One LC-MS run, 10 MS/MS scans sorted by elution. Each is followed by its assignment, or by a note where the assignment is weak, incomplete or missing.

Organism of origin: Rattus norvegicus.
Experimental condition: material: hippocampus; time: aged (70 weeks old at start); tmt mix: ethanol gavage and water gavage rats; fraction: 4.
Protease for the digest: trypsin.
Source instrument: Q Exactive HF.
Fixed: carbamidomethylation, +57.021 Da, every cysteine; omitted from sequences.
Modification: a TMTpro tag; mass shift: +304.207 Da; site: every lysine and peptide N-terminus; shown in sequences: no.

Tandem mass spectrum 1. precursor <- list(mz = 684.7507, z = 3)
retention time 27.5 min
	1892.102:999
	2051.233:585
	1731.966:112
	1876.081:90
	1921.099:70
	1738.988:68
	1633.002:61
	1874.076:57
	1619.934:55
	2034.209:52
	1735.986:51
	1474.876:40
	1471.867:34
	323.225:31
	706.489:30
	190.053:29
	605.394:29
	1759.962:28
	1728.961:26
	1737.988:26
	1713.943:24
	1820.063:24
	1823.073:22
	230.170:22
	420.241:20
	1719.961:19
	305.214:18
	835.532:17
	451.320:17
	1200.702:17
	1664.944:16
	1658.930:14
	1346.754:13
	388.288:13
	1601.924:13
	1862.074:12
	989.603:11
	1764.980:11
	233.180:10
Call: DKHVEEVRK, probable, 90%
Peak identities: 451.320 y(1), 706.489 y(3), 835.532 y(4), 1200.702 y(7), 1633.002 y(8), 420.241 b(1), 989.603 b(3), 1346.754 b(6), 1601.924 b(8), 305.214 tag ion

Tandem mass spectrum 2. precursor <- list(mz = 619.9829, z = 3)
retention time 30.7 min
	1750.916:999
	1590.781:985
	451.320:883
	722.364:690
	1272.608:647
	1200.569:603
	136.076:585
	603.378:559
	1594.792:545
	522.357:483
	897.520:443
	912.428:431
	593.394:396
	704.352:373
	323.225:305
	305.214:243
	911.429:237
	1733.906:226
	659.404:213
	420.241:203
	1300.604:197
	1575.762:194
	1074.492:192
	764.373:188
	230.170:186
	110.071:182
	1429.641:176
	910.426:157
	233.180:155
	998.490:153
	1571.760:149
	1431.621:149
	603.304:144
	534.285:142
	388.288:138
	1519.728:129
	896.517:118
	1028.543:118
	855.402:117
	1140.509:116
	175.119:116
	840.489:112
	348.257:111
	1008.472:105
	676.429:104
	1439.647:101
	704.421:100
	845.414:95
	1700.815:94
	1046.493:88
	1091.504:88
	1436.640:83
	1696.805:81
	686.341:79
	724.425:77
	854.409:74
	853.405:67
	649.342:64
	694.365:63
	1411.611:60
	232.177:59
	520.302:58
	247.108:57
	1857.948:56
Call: DNSTMGYMMAK with an M+1 precursor, favoured, 80%
Peak identities: 451.320 y(1), 522.357 y(2), 420.241 b(1), 534.285 b(2), 722.364 b(4), 853.405 b(5), 910.426 b(6), 603.304 b(3)-H2O, 704.352 b(4)-H2O, 694.365 a(4), 136.076 immonium Y, 305.214 tag ion, 854.409 b(5) M+1, 911.429 b(6) M+1

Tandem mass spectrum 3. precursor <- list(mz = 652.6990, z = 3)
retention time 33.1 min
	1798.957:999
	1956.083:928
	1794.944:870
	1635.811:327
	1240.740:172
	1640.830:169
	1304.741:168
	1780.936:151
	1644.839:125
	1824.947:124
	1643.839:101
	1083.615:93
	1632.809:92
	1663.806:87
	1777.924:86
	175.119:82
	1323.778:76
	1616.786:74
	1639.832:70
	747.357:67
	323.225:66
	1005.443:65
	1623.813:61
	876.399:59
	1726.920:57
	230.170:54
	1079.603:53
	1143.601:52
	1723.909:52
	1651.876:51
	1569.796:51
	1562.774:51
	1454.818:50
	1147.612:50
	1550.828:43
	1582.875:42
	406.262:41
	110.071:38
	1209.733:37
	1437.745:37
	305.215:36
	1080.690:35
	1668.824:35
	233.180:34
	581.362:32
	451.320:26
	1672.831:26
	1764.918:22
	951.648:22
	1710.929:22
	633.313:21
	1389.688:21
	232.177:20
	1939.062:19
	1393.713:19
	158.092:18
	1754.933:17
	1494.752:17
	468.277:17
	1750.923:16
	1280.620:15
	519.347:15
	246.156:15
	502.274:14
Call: TLKEENMQQAR, probable, 90%
Peak identities: 175.119 y(1), 246.156 y(2), 502.274 y(4), 633.313 y(5), 747.357 y(6), 876.399 y(7), 1005.443 y(8), 1437.745 y(9), 1550.828 y(10), 406.262 b(1), 519.347 b(2), 951.648 b(3), 1080.690 b(4), 1209.733 b(5), 1323.778 b(6), 1454.818 b(7), 1582.875 b(8), 1710.929 b(9), 158.092 y(1)-NH3, 1956.083 precursor, 305.215 tag ion

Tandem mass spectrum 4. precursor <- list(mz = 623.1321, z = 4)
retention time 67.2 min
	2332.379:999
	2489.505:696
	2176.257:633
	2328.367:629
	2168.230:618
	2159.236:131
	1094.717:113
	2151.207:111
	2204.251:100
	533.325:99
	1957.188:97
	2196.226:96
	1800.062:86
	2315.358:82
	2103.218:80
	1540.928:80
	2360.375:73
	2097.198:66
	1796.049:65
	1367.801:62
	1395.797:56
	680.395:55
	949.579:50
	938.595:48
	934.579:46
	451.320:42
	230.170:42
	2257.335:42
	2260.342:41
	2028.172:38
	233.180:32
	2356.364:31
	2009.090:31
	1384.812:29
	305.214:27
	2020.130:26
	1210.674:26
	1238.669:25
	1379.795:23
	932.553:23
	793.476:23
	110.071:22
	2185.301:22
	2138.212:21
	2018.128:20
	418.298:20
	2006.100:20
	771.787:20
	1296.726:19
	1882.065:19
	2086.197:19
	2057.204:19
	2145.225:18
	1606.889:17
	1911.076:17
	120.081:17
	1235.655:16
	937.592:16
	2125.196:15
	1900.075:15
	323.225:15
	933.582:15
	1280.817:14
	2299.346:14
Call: LDFLRPYSVPNKK, probable, 90%
Peak identities: 451.320 y(1), 1094.717 y(4), 1280.817 y(6), 1540.928 y(8), 1957.188 y(11), 418.298 b(1), 533.325 b(2), 680.395 b(3), 793.476 b(4), 949.579 b(5), 1296.726 b(8), 1395.797 b(9), 1606.889 b(11), 932.553 b(5)-NH3, 1367.801 a(9), 2489.505 precursor, 120.081 immonium F, 305.214 tag ion

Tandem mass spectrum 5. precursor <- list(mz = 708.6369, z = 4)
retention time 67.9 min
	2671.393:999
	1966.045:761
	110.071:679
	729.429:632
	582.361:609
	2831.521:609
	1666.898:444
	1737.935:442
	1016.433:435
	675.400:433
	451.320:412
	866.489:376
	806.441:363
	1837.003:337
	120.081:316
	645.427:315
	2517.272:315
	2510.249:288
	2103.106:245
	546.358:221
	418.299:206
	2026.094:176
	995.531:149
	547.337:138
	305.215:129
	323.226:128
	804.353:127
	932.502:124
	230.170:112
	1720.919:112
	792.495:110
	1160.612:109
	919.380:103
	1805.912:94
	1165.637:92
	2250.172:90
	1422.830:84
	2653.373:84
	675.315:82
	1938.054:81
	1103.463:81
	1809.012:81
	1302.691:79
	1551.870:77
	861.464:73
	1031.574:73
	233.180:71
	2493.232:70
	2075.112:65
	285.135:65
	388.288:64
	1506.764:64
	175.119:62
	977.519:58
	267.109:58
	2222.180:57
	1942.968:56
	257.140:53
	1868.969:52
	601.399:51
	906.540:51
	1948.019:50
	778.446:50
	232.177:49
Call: LEQMPSKEDAVEHFMK, secure, 99%
Peak identities: 451.320 y(1), 582.361 y(2), 729.429 y(3), 866.489 y(4), 995.531 y(5), 1165.637 y(7), 2026.094 y(12), 418.299 b(1), 547.337 b(2), 675.400 b(3), 806.441 b(4), 1422.830 b(7), 1551.870 b(8), 1666.898 b(9), 1737.935 b(10), 1837.003 b(11), 1966.045 b(12), 2103.106 b(13), 2250.172 b(14), 977.519 y(5)-H2O, 1720.919 b(10)-NH3, 1948.019 b(12)-H2O, 778.446 a(4), 1809.012 a(11), 1938.054 a(12), 2075.112 a(13), 2222.180 a(14), 2831.521 precursor, 257.140 internal HF-CO, 267.109 internal EH, 285.135 internal HF, 861.464 internal PSKED, 932.502 internal PSKEDA, 110.071 immonium H, 120.081 immonium F, 305.215 tag ion

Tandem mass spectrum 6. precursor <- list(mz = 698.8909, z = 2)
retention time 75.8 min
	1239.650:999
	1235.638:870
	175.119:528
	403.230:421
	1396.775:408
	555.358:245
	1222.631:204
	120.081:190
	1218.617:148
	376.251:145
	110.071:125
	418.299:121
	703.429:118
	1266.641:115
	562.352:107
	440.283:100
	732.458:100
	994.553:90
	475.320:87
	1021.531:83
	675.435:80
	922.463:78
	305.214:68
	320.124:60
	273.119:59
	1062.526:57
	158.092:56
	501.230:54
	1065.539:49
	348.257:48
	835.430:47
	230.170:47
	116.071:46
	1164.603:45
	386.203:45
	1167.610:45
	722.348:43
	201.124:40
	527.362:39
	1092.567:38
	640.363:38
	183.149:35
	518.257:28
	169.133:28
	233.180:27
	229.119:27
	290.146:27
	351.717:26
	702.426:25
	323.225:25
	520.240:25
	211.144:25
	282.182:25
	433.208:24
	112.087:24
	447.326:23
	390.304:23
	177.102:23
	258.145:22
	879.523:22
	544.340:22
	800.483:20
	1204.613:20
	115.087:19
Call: AVSLGFDLDR, secure, 99%
Peak identities: 175.119 y(1), 290.146 y(2), 403.230 y(3), 518.257 y(4), 722.348 y(6), 835.430 y(7), 922.463 y(8), 1021.531 y(9), 376.251 b(1), 475.320 b(2), 562.352 b(3), 675.435 b(4), 732.458 b(5), 879.523 b(6), 994.553 b(7), 158.092 y(1)-NH3, 273.119 y(2)-NH3, 386.203 y(3)-NH3, 501.230 y(4)-NH3, 544.340 b(3)-H2O, 348.257 a(1), 447.326 a(2), 1396.775 precursor, 258.145 internal SLG, 320.124 internal GFD, 433.208 internal LGFD, 112.087 immonium R-NH3, 120.081 immonium F, 305.214 tag ion

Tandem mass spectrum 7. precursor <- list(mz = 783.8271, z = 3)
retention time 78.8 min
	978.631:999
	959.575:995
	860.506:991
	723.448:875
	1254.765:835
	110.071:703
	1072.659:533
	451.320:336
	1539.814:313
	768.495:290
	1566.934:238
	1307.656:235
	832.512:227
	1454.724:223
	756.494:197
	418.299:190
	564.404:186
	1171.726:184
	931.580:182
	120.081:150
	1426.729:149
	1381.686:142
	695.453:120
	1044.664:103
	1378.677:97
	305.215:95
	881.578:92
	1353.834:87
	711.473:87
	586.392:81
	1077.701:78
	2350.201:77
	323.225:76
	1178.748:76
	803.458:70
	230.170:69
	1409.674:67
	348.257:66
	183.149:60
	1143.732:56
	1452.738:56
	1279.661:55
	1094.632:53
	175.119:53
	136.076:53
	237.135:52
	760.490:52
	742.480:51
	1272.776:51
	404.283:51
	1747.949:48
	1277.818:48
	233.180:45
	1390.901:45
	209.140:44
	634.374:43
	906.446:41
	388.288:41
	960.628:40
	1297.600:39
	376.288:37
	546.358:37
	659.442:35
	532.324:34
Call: LPAHHVIVTVPLGFLK, secure, 99%
Peak identities: 451.320 y(1), 564.404 y(2), 711.473 y(3), 768.495 y(4), 881.578 y(5), 978.631 y(6), 1077.701 y(7), 1178.748 y(8), 1277.818 y(9), 1390.901 y(10), 418.299 b(1), 586.392 b(3), 723.448 b(4), 860.506 b(5), 959.575 b(6), 1072.659 b(7), 1171.726 b(8), 1272.776 b(9), 1254.765 b(9)-H2O, 1353.834 b(10)-H2O, 695.453 a(4), 832.512 a(5), 931.580 a(6), 1044.664 a(7), 1143.732 a(8), 209.140 internal HV-CO, 237.135 internal HV, 110.071 immonium H, 120.081 immonium F, 305.215 tag ion

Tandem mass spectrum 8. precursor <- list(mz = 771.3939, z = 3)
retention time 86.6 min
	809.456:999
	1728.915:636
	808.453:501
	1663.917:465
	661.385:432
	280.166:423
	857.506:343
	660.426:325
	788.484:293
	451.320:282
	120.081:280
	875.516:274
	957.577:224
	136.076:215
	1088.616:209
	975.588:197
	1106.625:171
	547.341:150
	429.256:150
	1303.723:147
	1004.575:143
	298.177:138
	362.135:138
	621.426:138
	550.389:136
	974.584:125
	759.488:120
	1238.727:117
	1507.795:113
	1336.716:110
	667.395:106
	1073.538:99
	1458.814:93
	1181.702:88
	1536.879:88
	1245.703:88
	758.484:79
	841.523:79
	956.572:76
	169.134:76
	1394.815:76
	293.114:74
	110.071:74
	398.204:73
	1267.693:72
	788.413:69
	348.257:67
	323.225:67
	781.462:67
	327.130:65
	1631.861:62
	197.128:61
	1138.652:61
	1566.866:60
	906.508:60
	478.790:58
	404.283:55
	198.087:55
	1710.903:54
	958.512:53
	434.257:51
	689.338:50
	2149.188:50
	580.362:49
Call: M(+15.99)NGFIDQIDGIVHFETR, probable, 90%
Peak identities: 689.338 y(5), 788.413 y(6), 958.512 y(8), 1073.538 y(9), 110.071 immonium H, 120.081 immonium F

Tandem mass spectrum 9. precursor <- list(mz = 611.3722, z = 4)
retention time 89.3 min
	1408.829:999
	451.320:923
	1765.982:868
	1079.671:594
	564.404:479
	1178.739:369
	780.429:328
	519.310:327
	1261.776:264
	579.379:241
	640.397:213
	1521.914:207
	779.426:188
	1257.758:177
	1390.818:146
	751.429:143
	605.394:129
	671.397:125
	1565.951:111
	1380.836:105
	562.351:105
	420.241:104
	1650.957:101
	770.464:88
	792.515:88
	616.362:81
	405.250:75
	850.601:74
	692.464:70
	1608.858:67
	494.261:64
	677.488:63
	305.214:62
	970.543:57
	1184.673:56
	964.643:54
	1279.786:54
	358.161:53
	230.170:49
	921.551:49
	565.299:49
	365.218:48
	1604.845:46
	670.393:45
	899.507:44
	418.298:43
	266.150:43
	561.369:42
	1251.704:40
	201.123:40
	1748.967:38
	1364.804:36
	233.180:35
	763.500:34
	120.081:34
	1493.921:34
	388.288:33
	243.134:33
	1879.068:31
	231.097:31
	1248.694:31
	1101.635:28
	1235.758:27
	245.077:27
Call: IKNDVTELEDLIK, secure, 99%
Peak identities: 451.320 y(1), 564.404 y(2), 677.488 y(3), 792.515 y(4), 921.551 y(5), 418.298 b(1), 850.601 b(2), 964.643 b(3), 1079.671 b(4), 1178.739 b(5), 1279.786 b(6), 640.397 b(6)++, 1408.829 b(7), 1521.914 b(8), 1650.957 b(9), 1765.982 b(10), 1879.068 b(11), 1261.776 b(6)-H2O, 1390.818 b(7)-H2O, 1748.967 b(10)-NH3, 1380.836 a(7), 1493.921 a(8), 201.123 internal VT, 231.097 internal TE, 243.134 internal EL, 245.077 internal ED, 358.161 internal LED, 305.214 tag ion
Apparently also in the isolation window: DVPYPPPLPPAVEAIQK (4+), giving 519.310 b(2), 579.379 y(2), 616.362 b(3), 692.464 y(3), 763.500 y(4), 779.426 b(4)

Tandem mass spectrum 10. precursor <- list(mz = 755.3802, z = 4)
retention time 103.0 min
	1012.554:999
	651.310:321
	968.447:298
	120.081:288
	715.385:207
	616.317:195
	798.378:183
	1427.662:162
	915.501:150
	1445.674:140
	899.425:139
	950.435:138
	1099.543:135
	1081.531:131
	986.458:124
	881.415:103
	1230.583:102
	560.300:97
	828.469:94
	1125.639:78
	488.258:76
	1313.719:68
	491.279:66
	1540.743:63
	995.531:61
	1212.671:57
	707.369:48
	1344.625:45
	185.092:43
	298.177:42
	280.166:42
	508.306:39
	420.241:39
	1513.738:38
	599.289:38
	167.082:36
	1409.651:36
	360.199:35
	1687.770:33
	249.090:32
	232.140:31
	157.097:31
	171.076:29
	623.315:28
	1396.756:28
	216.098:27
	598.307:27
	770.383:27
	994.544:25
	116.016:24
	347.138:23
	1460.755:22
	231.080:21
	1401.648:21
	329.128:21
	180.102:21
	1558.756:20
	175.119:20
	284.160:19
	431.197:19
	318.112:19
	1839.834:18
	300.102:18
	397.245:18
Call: DACFTSLMNTLM(+15.99)TSLPSLVQQQGR, secure, 99%
Peak identities: 175.119 y(1), 232.140 y(2), 360.199 y(3), 488.258 y(4), 616.317 y(5), 715.385 y(6), 828.469 y(7), 915.501 y(8), 1012.554 y(9), 1125.639 y(10), 1212.671 y(11), 1313.719 y(12), 1460.755 y(13), 420.241 b(1), 491.279 b(2), 651.310 b(3), 798.378 b(4), 899.425 b(5), 986.458 b(6), 1099.543 b(7), 1230.583 b(8), 1344.625 b(9), 1445.674 b(10), 1558.756 b(11), 599.289 y(5)-NH3, 994.544 y(9)-H2O, 995.531 y(9)-NH3, 1396.756 y(13)-CH4SO, 881.415 b(5)-H2O, 968.447 b(6)-H2O, 1081.531 b(7)-H2O, 1427.662 b(10)-H2O, 1540.743 b(11)-H2O, 1687.770 b(12)-H2O, 623.315 a(3), 770.383 a(4), 157.097 internal PS-CO, 167.082 internal PS-H2O, 185.092 internal PS, 216.098 internal NT, 231.080 internal M(+15.99)T-H2O, 249.090 internal M(+15.99)T, 280.166 internal SLP-H2O, 298.177 internal SLP, 329.128 internal MNT-H2O, 347.138 internal MNT, 397.245 internal PSLV, 120.081 immonium F